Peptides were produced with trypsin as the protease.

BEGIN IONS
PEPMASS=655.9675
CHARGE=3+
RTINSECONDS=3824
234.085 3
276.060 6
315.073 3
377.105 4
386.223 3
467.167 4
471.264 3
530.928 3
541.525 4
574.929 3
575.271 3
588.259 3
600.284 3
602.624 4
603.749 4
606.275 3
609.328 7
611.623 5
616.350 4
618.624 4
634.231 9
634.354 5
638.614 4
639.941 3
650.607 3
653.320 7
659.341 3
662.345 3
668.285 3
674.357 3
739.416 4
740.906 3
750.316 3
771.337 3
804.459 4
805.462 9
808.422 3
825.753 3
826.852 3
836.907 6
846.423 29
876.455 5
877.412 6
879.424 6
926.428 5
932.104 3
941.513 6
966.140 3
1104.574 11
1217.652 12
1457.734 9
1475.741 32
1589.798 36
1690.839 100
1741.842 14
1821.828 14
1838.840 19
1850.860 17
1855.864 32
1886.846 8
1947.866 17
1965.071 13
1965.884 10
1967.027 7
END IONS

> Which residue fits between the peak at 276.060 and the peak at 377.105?
Spacing 101.045 -> threonine (T), residue mass 101.048.

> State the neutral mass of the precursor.
A neutral mass of 1964.881 Da follows from (m/z − 1.00728) × 3.

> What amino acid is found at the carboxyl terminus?
Lysine, symbol K.

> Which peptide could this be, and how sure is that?
DC(+57.02)TNEEIYHGLLSWTK
Probability correct: 0.99
Not ruled out: nothing close

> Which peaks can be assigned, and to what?
276.060 b2, 377.105 b3, 471.264 y8^2, 609.328 y10^2, 616.350 y5-H2O, 634.354 y5, 804.459 y7, 836.907 y14-H2O^2, 941.513 y8, 1104.574 y9, 1217.652 y10, 1457.734 y12-H2O, 1475.741 y12, 1589.798 y13, 1690.839 y14, 1850.860 y15, 1965.884 p